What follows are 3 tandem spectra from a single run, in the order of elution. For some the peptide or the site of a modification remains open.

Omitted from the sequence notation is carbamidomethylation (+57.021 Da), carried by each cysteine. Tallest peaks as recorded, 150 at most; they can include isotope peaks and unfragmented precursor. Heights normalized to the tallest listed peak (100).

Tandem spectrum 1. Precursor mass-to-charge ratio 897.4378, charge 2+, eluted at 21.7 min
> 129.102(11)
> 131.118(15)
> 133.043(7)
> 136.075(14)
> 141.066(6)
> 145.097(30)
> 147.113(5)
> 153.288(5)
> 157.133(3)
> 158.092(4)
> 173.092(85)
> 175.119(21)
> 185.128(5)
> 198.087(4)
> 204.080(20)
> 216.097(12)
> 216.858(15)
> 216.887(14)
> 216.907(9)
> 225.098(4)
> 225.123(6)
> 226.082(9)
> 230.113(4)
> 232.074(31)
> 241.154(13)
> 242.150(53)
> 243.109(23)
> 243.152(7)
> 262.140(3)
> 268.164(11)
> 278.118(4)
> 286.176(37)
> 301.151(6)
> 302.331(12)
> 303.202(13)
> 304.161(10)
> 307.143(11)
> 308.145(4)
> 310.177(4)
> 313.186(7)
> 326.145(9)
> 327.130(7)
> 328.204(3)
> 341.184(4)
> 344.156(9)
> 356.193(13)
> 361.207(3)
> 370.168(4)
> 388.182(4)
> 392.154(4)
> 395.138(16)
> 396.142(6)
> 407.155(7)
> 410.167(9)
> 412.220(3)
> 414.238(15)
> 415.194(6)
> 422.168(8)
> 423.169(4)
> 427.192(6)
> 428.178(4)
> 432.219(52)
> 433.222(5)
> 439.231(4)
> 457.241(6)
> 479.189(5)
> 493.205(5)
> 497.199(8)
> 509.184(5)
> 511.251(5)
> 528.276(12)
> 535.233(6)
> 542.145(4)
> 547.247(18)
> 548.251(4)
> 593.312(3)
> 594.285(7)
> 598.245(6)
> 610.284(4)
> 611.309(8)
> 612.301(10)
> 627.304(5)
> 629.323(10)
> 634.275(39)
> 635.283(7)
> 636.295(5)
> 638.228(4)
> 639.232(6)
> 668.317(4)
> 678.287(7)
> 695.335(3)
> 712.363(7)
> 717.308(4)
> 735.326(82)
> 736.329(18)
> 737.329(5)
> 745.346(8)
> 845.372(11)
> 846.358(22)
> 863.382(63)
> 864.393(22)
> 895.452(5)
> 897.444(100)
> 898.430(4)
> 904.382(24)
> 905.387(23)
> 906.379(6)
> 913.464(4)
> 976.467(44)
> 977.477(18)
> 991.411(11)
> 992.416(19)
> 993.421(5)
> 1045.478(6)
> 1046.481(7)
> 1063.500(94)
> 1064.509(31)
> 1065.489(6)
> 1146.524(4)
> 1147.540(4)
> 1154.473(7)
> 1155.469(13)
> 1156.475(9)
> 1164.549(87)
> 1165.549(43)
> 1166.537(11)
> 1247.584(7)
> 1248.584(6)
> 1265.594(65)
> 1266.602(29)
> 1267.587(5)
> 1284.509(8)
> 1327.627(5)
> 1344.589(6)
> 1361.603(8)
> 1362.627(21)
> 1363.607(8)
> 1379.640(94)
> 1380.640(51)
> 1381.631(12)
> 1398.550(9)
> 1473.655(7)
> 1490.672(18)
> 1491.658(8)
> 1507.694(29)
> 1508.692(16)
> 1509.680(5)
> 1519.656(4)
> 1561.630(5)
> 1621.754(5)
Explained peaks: no assignments
Candidate: not identified
Several fragments fit a peptide of similar m/z: TAIQNTTSLQTSDQER (2+, m/z 896.94): 173.092 -> b2; 175.119 -> y1; 286.176 -> b3; 304.161 -> y2; 432.219 -> y3; 528.276 -> b5; 547.247 -> y4; 629.323 -> b6; 634.275 -> y5; 735.326 -> y6; 863.382 -> y7; 976.467 -> y8; 1063.500 -> y9; 1164.549 -> y10; 1265.594 -> y11; 1379.640 -> y12; 1507.694 -> y13

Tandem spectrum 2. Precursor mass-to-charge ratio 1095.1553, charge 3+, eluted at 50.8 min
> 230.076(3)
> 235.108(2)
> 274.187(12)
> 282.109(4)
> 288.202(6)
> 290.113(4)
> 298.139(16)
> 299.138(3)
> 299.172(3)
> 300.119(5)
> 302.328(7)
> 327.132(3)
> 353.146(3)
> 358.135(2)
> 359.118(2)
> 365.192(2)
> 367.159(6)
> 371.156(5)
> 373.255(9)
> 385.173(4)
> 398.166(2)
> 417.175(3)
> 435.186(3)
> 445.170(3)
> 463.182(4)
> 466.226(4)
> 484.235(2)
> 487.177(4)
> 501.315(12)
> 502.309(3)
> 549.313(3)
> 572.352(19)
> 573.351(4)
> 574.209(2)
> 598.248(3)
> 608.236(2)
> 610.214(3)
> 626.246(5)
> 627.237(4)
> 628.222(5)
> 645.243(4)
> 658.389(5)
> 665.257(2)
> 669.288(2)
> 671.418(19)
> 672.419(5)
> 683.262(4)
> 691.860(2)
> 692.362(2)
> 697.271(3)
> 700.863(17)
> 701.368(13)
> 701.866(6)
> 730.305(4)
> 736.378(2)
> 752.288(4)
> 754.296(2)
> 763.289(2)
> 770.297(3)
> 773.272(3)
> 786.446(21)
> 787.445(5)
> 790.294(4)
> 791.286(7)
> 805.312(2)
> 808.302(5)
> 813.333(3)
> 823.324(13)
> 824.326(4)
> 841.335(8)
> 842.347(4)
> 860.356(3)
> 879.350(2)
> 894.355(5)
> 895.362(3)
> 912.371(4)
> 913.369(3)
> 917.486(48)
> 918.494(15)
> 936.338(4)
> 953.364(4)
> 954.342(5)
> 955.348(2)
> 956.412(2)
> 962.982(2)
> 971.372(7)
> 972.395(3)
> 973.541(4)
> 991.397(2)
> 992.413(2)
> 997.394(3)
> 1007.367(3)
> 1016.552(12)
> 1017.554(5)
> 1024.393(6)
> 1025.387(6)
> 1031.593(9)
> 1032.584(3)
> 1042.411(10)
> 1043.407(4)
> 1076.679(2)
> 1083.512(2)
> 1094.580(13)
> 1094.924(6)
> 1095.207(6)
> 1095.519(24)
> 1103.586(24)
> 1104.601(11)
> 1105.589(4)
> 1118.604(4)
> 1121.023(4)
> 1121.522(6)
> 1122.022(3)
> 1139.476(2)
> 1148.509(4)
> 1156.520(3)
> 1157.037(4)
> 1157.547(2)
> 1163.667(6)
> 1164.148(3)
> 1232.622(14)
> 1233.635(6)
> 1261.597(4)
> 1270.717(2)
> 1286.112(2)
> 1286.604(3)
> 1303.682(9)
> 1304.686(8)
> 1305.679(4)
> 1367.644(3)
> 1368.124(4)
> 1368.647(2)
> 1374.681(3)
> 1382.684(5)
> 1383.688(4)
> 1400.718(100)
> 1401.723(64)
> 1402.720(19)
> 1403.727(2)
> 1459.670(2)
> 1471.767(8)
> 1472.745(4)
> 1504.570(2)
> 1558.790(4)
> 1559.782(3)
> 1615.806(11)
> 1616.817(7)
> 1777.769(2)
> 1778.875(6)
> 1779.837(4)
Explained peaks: no assignments
Candidate: unassigned
Several fragments fit a peptide of similar m/z: GANDESAYYAPDSYYGSAPAESVMDVAQVVR (3+, m/z 1094.82): 274.187 -> y2; 358.135 -> b4; 373.255 -> y3; 487.177 -> b5; 501.315 -> y4; 572.352 -> y5; 574.209 -> b6; 645.243 -> b7; 671.418 -> y6; 786.446 -> y7; 917.486 -> y8; 971.372 -> b9; 1016.552 -> y9; 1042.411 -> b10; 1103.586 -> y10; 1232.622 -> y11; 1400.718 -> y13; 1471.767 -> y14; 1558.790 -> y15; 1615.806 -> y16; 1778.875 -> y17

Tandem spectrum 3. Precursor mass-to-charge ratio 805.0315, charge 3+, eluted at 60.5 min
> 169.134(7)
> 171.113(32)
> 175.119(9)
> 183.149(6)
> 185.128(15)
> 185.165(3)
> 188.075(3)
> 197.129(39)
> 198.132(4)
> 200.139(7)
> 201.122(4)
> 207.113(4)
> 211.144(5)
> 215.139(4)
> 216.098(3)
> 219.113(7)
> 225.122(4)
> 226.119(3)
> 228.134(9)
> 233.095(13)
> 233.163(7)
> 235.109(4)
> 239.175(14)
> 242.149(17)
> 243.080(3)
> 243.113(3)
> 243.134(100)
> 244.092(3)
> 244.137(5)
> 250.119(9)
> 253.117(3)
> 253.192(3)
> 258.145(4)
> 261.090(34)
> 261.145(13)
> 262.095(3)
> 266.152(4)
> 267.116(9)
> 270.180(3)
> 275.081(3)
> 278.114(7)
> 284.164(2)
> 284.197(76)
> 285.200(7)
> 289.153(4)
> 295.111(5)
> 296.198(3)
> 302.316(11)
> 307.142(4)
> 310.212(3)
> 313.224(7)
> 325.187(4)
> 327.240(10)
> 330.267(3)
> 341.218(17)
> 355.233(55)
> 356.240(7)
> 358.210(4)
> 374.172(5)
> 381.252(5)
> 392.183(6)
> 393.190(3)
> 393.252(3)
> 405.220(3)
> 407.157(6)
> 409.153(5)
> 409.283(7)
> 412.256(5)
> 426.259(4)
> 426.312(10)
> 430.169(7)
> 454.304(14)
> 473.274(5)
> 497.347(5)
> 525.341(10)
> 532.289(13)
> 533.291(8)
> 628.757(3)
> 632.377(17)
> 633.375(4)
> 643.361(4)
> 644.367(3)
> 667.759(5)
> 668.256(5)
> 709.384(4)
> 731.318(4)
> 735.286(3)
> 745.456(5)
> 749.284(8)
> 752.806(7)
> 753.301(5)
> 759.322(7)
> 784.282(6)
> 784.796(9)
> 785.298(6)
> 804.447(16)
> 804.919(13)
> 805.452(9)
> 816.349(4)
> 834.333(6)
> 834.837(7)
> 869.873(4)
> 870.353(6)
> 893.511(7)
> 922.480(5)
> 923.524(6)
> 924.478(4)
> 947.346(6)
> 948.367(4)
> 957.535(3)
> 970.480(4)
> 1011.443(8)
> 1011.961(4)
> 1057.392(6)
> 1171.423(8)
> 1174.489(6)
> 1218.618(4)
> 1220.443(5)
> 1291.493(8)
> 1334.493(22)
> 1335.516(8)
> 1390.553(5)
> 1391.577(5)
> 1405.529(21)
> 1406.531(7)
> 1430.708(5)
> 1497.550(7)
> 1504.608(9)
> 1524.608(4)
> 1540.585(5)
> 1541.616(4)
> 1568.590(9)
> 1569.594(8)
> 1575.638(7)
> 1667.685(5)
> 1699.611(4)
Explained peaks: 243.134 -> y2-H2O; 284.197 -> b3; 355.233 -> b4; 171.113 -> b2; 242.149 -> AVA internal; 454.304 -> b5; 261.145 -> y2; 525.341 -> b6; 327.240 -> a4; 1011.443 -> b17++; 430.169 -> WEN internal; 285.200 -> b3 13C; 356.240 -> b4 13C; 407.157 -> ENY internal; 392.183 -> y3; 497.347 -> a6; 409.153 -> NYM internal; 244.137 -> y2-H2O 13C; 374.172 -> y3-H2O; 393.190 -> y3 13C
Candidate: GLLAVAYCNLHGCWENYMEL [90%]

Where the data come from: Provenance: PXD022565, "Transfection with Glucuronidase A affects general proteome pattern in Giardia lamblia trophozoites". The analysed material came from Giardia duodenalis assemblage B. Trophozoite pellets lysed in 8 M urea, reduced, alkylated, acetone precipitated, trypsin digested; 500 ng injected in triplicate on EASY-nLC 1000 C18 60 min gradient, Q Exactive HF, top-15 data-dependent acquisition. Peptides were generated by digestion with trypsin. The fragmentation method was HCD, and the measurements were made on Q Exactive HF.